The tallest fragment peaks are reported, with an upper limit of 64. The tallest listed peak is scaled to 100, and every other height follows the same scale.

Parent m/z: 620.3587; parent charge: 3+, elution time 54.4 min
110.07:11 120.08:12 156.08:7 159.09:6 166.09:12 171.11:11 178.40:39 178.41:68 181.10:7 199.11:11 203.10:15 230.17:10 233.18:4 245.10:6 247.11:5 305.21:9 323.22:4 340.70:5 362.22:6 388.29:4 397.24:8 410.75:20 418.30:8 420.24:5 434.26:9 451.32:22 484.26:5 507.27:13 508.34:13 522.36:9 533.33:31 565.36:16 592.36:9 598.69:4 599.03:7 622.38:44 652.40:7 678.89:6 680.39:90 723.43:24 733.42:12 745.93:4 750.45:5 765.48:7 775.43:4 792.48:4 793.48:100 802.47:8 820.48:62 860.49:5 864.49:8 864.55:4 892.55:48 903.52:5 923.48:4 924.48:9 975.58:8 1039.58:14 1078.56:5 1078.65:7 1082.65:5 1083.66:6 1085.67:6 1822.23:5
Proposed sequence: [TMTpro]-EVFLVM[Oxidation]PTGGGK[TMTpro]
Match probability: 0.99
Modifications: a TMTpro tag on the N-terminus, oxidation on M6 and a TMTpro tag on K12 | Calculated mass: 1858.0520 Da | Error: +1.2 ppm | Matched intensity: 64% | Source protein: ATP-dependent DNA helicase Q1 (RECQL, P46063) | Position in protein: 108-119 | Organism: Homo sapiens | Precursor neutral mass: 1858.054 Da | Order not shown by the fragments: none
Fragment assignments: 120.08 F immonium, 171.11 PT-CO internal, 181.10 PT-H2O internal, 199.11 PT internal, 245.10 M[Oxidation]P internal, 247.11 VM[Oxidation] internal, 305.21 tag ion, 362.22 y5^2+, 410.75 y6^2+, 434.26 b1, 451.32 y1, 484.26 y7^2+, 508.34 y2, 533.33 b2, 565.36 y3, 599.03 parent-CH4SO^3+, 622.38 y4, 652.40 a3, 680.39 b3, 723.43 y5, 765.48 a4, 793.48 b4, 802.47 y6-H2O, 820.48 y6, 864.55 a5, 892.55 b5, 903.52 y7-CH4SO, 975.58 b6-CH4SO, 1039.58 b6

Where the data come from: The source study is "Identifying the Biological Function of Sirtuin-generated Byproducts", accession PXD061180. The material is from Homo sapiens. The peptides come from proteins digested with trypsin. Instrument and fragmentation method: Orbitrap Fusion Lumos, HCD.